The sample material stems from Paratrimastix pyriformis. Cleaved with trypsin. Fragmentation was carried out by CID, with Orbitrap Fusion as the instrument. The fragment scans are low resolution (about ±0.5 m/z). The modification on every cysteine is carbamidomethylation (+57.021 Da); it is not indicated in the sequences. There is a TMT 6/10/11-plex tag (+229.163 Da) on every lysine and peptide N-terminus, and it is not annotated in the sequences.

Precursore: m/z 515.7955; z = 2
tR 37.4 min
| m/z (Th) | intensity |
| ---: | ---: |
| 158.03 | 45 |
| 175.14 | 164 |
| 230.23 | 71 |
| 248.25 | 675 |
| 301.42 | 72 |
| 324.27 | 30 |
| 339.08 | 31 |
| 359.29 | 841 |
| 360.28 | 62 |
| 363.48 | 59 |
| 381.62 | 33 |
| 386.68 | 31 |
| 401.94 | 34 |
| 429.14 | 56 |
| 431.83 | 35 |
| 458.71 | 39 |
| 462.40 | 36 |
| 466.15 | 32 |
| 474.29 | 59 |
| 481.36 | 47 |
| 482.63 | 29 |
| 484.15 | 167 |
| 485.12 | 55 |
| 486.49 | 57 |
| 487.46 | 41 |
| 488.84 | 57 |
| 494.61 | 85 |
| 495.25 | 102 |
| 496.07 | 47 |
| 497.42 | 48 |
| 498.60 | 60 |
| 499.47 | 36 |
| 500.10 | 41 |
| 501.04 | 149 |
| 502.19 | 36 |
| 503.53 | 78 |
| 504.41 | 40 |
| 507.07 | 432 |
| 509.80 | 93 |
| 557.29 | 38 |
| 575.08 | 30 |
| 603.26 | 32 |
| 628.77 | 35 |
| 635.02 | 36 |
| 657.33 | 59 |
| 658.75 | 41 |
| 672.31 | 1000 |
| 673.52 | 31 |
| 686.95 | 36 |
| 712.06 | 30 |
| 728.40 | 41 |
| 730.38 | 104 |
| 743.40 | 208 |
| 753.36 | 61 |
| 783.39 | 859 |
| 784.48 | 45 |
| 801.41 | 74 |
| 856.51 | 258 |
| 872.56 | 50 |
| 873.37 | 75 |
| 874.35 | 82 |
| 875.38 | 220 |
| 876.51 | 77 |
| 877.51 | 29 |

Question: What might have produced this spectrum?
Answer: AQQDALR 95%

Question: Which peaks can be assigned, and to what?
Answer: y1 (175.14), y3 (359.29), y3 13C (360.28), y4 (474.29), p-H2O^2 (507.07), b3 (557.29), b4 (672.31), y6 (730.38), b5 (743.40), b6 (856.51)

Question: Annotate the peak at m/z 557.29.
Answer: m/z 557.29: b3, the first 3 residues (AQQ), charge 1+.